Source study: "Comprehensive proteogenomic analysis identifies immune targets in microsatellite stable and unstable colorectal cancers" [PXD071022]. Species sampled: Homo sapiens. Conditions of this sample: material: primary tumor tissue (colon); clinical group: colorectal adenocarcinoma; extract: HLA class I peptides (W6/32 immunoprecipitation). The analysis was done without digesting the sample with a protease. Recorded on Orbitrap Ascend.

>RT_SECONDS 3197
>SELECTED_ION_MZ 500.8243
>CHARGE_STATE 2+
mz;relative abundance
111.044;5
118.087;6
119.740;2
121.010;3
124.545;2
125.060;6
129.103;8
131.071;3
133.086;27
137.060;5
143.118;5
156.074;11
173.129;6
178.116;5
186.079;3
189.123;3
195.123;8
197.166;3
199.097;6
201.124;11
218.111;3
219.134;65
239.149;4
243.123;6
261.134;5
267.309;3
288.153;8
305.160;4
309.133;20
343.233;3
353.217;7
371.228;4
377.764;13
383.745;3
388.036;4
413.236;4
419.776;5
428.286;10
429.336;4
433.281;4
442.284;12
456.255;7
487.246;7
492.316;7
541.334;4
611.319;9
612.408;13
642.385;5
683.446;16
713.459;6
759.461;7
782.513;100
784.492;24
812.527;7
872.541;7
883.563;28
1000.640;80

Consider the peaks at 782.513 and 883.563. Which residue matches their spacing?
For a gap of 101.050, the match is threonine (T), with residue mass 101.048.

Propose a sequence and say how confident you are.
* KIKEIAVTV (high, 99%)

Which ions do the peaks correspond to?
  118.087 y(1)
  201.124 y(2)-H2O
  219.134 y(2)
  371.228 y(4)-H2O
  413.236 int EIAV
  433.281 b(8)-H2O++
  442.284 b(8)++
  612.408 b(5)
  683.446 b(6)
  759.461 y(7)
  782.513 b(7)
  872.541 y(8)
  883.563 b(8)
  1000.640 precursor

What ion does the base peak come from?
m/z 782.513 is due to b(7), that is, the first 7 residues (KIKEIAV), charge 1+.

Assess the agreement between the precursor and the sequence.
Theoretical m/z 500.8237; mass error +1.2 ppm.